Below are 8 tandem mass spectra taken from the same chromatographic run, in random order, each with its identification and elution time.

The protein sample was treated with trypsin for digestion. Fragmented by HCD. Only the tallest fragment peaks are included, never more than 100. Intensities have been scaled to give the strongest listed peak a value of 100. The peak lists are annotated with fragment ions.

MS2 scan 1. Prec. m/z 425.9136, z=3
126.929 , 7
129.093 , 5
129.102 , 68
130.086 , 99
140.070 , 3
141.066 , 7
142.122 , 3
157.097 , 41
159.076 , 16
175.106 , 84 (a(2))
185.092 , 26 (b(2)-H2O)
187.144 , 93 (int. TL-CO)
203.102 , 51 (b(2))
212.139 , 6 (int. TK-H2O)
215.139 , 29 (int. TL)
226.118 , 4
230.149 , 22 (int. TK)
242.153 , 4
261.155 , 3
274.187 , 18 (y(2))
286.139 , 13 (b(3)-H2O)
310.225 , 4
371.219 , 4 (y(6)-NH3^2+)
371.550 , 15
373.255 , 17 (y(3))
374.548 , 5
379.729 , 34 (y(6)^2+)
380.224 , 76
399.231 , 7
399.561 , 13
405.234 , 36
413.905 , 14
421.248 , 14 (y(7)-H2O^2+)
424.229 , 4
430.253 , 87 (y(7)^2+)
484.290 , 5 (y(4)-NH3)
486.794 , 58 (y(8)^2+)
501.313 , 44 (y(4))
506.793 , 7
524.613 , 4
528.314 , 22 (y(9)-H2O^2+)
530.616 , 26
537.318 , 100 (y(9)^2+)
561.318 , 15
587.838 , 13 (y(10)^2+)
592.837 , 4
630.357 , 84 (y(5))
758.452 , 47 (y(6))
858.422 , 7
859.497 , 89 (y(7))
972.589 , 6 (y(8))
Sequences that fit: {"TTTLTKEQVVR": "99%"}
Eluted at 10.1 min

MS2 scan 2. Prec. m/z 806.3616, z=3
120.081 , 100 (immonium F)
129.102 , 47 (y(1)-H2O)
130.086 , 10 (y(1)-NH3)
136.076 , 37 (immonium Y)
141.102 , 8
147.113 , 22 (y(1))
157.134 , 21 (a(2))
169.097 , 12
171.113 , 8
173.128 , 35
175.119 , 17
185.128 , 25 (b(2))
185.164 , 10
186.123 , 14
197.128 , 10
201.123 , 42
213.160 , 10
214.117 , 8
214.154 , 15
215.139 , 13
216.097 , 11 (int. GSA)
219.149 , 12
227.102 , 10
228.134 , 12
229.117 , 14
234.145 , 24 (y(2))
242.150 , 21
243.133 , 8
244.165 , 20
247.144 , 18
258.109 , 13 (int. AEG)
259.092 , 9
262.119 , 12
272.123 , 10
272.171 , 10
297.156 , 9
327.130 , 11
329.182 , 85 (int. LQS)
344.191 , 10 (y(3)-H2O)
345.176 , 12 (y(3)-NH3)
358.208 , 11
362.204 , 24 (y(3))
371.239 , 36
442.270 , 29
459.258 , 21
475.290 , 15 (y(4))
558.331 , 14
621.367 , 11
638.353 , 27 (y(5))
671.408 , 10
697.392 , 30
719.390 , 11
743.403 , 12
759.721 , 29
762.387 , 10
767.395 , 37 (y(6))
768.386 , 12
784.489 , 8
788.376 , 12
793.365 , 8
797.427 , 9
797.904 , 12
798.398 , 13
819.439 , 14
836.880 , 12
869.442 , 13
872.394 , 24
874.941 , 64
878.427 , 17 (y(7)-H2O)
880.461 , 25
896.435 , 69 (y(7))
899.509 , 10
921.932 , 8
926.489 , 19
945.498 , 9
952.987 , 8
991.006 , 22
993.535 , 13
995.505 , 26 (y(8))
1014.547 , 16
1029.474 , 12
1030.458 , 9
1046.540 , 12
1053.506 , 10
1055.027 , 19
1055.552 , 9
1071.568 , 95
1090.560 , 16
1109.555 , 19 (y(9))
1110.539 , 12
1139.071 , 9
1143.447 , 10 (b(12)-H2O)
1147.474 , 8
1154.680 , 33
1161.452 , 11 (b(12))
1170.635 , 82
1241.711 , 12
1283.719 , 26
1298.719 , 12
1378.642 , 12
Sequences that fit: {"LAEGSAEEDDSGFNVEEYLQSK": "99%"}
Eluted at 53.1 min

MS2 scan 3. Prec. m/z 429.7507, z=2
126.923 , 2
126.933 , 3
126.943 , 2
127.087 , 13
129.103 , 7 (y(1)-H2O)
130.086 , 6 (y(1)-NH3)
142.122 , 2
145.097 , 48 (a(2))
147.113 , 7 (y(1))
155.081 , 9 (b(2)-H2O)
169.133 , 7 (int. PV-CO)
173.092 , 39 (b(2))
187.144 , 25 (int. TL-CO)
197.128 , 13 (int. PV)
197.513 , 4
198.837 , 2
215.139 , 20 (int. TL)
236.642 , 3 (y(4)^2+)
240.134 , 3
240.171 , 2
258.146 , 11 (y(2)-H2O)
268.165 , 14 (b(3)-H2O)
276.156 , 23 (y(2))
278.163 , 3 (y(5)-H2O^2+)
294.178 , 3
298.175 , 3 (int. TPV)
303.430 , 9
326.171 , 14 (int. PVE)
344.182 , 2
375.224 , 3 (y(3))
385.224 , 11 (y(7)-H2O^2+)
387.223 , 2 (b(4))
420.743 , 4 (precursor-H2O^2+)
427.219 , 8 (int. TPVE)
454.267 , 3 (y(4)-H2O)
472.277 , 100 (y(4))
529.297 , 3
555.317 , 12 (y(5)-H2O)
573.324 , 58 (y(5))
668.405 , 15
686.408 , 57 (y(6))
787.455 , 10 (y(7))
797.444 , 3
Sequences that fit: {"ATLTPVEK": "99%"}
Eluted at 12.9 min

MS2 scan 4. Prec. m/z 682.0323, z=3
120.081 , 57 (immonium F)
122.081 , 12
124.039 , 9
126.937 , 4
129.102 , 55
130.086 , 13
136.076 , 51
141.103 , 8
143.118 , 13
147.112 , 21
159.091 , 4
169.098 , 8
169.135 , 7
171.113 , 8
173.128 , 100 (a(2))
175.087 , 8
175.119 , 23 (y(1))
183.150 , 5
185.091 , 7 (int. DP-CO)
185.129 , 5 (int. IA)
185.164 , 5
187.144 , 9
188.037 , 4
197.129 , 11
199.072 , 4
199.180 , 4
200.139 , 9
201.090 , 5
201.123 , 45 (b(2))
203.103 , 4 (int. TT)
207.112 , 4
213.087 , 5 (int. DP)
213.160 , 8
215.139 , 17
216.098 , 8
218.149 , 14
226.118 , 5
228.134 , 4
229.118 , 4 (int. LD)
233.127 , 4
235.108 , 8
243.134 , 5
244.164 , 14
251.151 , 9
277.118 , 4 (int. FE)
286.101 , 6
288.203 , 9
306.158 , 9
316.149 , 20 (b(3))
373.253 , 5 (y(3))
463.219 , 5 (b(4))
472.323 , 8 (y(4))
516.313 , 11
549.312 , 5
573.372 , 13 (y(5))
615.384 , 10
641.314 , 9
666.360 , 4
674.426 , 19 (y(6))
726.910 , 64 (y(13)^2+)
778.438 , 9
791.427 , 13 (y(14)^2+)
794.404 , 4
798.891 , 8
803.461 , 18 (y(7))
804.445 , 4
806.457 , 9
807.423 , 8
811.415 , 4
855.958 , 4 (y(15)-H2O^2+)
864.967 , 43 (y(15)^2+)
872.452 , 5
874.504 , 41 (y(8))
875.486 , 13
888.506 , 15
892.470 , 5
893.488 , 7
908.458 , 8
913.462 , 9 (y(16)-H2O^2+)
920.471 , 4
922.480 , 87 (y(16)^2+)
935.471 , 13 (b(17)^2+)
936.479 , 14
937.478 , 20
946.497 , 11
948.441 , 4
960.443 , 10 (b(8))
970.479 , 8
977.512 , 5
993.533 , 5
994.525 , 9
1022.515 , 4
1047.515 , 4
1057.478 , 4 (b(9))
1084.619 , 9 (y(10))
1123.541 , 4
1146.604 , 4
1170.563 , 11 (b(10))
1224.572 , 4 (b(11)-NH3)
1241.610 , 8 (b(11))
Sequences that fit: {"SLDFEPRDPIAETTVVVR": "90%"}
Eluted at 61.6 min

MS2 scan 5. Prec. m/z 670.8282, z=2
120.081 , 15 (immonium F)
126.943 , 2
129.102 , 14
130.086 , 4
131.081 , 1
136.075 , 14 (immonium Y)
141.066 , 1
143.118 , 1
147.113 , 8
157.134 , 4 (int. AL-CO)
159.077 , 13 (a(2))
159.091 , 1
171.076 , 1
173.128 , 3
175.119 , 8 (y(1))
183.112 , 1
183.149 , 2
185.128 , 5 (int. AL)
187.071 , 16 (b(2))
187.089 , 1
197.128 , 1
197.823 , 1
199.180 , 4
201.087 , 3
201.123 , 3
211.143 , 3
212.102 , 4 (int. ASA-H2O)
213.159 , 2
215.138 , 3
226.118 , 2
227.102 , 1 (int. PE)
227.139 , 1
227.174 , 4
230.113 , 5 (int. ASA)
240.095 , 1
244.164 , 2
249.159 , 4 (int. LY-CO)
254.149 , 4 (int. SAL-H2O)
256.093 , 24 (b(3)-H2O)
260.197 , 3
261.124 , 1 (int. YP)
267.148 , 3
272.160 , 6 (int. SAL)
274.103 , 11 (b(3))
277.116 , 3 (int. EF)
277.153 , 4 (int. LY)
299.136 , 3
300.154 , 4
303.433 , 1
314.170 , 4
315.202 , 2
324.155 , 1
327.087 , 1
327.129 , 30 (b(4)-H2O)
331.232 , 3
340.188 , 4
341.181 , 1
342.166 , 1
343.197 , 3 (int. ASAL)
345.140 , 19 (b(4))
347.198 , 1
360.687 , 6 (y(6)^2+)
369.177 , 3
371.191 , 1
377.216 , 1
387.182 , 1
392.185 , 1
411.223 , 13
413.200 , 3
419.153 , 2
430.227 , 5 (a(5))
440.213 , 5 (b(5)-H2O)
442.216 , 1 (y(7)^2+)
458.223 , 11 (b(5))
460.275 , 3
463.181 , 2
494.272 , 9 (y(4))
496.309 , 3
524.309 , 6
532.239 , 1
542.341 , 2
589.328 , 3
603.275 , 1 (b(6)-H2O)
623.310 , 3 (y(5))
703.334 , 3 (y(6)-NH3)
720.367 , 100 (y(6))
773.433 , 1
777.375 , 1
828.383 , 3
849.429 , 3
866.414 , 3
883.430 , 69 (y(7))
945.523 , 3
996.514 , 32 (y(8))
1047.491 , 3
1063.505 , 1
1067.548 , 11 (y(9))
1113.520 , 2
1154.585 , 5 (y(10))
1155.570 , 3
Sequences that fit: {"DASALYPEFATR": "99%"}
Eluted at 44.2 min

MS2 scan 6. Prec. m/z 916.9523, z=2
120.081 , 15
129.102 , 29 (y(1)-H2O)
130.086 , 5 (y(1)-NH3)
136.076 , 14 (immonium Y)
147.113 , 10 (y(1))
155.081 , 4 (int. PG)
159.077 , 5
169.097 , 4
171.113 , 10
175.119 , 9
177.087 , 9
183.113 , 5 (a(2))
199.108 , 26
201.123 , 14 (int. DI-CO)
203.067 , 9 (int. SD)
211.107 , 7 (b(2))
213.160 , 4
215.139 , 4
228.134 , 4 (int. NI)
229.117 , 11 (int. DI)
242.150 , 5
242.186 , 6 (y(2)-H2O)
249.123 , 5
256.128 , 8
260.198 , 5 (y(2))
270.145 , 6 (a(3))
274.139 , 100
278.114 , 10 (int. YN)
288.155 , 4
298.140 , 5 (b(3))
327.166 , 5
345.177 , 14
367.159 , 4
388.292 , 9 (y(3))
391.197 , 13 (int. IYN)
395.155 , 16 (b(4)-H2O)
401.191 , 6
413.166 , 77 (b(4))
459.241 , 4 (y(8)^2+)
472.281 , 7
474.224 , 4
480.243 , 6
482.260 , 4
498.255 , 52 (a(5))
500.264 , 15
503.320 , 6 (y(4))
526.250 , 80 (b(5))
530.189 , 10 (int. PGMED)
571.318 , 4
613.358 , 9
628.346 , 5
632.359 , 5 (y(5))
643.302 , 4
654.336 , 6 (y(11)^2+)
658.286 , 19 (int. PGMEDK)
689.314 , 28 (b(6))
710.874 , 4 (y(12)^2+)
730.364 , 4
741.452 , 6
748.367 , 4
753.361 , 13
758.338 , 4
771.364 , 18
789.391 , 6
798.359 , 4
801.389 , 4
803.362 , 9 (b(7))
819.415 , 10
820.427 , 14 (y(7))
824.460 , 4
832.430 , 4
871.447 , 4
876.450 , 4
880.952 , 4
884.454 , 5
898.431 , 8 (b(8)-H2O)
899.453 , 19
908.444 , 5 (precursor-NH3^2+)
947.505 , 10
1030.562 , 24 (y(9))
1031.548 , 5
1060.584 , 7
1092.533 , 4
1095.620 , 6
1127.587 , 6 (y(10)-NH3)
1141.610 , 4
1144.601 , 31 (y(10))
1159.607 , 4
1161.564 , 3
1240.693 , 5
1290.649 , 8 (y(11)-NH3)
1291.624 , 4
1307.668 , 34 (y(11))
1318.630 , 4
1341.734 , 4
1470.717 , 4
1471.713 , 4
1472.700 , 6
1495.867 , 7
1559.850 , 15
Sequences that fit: {"(-17.03)-QVSDIYNIPGMEDKLK": "90%"}
Eluted at 58.6 min

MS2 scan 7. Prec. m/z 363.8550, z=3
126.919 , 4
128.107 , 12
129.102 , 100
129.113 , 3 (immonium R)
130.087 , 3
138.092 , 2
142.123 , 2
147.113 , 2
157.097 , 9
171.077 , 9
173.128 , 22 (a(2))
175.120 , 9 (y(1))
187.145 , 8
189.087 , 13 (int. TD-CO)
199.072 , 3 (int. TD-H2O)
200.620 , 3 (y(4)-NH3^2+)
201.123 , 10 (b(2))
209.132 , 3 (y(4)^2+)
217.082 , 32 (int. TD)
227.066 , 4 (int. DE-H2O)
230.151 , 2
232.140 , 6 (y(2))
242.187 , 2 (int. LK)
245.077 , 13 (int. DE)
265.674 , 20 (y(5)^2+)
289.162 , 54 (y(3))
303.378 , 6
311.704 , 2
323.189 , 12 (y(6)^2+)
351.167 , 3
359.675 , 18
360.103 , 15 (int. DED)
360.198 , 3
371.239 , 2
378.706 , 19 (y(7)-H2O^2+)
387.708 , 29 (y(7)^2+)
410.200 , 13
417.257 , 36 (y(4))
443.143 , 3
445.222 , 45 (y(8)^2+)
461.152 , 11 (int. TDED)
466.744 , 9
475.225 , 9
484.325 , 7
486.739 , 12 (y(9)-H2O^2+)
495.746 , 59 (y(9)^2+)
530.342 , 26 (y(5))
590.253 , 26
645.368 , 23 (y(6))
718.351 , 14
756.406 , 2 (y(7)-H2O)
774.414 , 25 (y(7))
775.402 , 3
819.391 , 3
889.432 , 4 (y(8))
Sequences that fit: {"VTDEDLKGGR": "99%"}
Probable second peptide in the scan: GVLTKDDQGR/3 at m/z 363.53, with 157.097: b(2), 360.198: y(3), 475.225: y(4), 590.253: y(5), 718.351: y(6), 819.391: y(7)
Eluted at 3.8 min

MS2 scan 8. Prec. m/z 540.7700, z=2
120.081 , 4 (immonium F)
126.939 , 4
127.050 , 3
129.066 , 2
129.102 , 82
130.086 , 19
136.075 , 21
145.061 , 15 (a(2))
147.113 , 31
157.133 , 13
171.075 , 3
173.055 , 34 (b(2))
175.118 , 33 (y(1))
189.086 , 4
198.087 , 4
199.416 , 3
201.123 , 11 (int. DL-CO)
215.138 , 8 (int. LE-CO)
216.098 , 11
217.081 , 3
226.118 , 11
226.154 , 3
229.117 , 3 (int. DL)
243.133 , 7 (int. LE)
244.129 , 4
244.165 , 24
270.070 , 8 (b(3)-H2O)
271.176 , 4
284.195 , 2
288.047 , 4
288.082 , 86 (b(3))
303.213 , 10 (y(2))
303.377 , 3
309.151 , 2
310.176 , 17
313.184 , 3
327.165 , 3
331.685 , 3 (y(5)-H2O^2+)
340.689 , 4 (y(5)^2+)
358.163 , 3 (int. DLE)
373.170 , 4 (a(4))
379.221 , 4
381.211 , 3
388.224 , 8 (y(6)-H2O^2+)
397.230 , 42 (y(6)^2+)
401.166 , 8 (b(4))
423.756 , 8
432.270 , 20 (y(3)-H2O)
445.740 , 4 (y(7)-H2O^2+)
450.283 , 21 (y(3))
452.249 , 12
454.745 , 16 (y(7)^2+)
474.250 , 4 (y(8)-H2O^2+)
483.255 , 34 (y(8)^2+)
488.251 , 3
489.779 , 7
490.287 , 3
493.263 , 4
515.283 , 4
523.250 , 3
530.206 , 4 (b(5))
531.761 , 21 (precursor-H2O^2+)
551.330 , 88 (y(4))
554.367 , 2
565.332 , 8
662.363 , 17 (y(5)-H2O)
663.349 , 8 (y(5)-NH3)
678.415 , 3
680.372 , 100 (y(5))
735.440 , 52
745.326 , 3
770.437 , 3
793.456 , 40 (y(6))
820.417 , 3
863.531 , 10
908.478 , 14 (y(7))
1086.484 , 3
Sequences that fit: {"DGDLETFKR": "99%"}
Eluted at 15.3 min